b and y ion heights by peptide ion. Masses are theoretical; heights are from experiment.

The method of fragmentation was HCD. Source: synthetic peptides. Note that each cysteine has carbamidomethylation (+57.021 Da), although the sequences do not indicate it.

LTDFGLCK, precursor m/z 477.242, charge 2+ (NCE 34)
- (147.113,9) = y1+
- (215.139,17) = b2+
- (307.143,100) = y2+
- (330.166,4) = b3+
- (420.228,16) = y3+
- (477.249,35) = y4+
- (534.256,7) = b5+
- (624.317,62) = y5+
- (739.344,57) = y6+
- (840.392,77) = y7+

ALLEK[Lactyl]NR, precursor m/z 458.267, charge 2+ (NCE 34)
- (175.119,23) = y1+
- (185.128,29) = b2+
- (289.162,8) = y2+
- (298.213,2) = b3+
- (366.206,4) = y5++
- (489.278,36) = y3+
- (618.321,74) = y4+
- (731.405,100) = y5+
- (844.489,4) = y6+

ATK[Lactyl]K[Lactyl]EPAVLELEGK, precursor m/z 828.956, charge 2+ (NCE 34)
- (147.113,31) = y1+
- (173.092,14) = b2+
- (204.134,22) = y2+
- (333.177,10) = y3+
- (373.208,17) = b3+
- (446.261,20) = y4+
- (573.324,8) = b4+
- (575.304,23) = y5+
- (688.388,29) = y6+
- (702.367,6) = b5+
- (742.914,5) = y12++
- (787.456,12) = y7+
- (858.493,7) = y8+
- (955.546,100) = y9+
- (1084.589,45) = y10+
- (1284.705,27) = y11+

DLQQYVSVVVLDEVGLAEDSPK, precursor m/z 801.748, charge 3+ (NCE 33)
- (147.113,24) = y1+
- (229.118,35) = b2+
- (244.166,31) = y2+
- (331.198,17) = y3+
- (357.177,19) = b3+
- (485.235,14) = b4+
- (575.267,16) = y5+
- (646.304,30) = y6+
- (648.299,18) = b5+
- (747.367,15) = b6+
- (759.388,22) = y7+
- (816.410,100) = y8+
- (915.478,40) = y9+
- (933.468,9) = b8+
- (1032.536,18) = b9+
- (1044.521,14) = y10+
- (1159.548,39) = y11+
- (1272.632,16) = y12+
- (1371.700,8) = y13+